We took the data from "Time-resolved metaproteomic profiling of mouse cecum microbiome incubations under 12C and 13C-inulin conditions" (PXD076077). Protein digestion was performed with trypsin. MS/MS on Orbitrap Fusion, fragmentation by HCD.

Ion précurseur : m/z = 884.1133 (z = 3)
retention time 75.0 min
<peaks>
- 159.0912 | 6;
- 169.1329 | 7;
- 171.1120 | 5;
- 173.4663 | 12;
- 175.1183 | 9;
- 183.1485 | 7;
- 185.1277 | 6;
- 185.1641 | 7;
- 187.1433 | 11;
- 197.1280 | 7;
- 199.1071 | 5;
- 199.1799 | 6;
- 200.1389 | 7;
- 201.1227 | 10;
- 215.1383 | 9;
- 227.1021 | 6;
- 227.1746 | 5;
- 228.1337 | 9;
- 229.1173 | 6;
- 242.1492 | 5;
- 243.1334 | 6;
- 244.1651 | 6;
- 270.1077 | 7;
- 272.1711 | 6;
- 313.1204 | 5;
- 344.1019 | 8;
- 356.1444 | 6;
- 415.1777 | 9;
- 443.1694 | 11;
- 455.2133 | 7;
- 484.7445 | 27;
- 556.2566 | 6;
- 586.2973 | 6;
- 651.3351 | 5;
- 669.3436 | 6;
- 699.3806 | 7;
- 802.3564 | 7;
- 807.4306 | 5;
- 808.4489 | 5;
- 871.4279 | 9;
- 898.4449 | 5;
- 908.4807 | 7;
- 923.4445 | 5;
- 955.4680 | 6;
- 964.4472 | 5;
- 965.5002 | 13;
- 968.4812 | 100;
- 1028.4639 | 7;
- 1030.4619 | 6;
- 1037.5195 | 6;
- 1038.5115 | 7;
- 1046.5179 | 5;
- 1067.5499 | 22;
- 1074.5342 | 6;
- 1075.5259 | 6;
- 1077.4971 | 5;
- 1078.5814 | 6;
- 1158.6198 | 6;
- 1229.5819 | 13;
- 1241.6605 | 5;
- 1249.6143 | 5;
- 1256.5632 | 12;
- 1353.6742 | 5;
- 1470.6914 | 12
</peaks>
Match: no confident match